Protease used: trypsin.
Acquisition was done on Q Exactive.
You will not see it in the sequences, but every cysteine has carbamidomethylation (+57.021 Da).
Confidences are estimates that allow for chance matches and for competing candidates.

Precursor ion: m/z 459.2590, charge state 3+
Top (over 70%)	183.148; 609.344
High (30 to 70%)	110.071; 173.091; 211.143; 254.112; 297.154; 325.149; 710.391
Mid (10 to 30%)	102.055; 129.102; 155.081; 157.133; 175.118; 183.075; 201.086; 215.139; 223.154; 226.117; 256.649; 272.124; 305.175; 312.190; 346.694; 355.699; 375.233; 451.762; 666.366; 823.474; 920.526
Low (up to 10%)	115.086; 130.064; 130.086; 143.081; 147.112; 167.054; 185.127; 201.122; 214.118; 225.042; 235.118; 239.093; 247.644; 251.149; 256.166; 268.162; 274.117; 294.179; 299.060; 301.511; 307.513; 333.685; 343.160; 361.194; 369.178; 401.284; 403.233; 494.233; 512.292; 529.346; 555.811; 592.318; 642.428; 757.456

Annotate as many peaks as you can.
183.15 [int IP-CO], 609.34 [y5+], 710.39 [y6+], 211.14 [int IP], 254.11 [b3-H2O+], 325.15 [b4-H2O+], 173.09 [a2+], 110.07 [imm. H], 312.19 [int PIT], 920.53 [y8+], 175.12 [y1+], 256.65 [y4++], 823.47 [y7+], 305.18 [y5++], 201.09 [b2+], 157.13 [int AI-CO], 183.08 [b2-H2O+], 355.70 [y6++], 102.06 [a1+], 451.76 [y8-H2O++], 272.12 [b3+], 375.23 [y3+], 215.14 [int IT], 346.69 [y6-H2O++], 235.12 [int PH], 512.29 [y4+], 143.08 [int AA], 214.12 [int AAA], 294.18 [int PIT-H2O], 247.64 [y4-H2O++], 592.32 [y5-NH3+], 115.09 [int AA-CO], 343.16 [b4+], 201.12 [int TV], 403.23 [y7-H2O++], 256.17 [int AAI], 185.13 [int AI]

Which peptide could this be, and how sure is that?
EAAAIPITPHTVR
Confidence in the match: 99%
Close rivals: none close

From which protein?
alcohol dehydrogenase (adh, A0A0K2GJZ1), residues 291 to 303.